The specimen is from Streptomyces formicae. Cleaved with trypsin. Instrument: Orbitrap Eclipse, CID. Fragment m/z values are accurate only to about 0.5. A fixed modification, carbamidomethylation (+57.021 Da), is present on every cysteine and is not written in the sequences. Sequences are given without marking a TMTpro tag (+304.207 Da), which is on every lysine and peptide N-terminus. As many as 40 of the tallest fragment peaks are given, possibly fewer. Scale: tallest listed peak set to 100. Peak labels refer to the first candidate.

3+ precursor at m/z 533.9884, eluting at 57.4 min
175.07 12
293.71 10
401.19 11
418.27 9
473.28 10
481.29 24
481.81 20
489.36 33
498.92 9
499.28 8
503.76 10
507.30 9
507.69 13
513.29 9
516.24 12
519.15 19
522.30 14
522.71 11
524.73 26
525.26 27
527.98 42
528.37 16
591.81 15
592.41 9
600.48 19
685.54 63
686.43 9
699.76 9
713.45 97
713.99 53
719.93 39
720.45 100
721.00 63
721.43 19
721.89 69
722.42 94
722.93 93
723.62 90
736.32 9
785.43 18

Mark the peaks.
y1 at 175.07, y3 at 401.19, y9²⁺ at 507.69, b1 at 418.27, b2 at 489.36, b4 at 685.54, b8²⁺ at 522.30, b9²⁺ at 600.48, b11²⁺ at 713.45, prec-H2O³⁺ at 527.98, b4 iso1 at 686.43

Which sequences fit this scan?
IAPVIGTSRPER, almost certain, 99%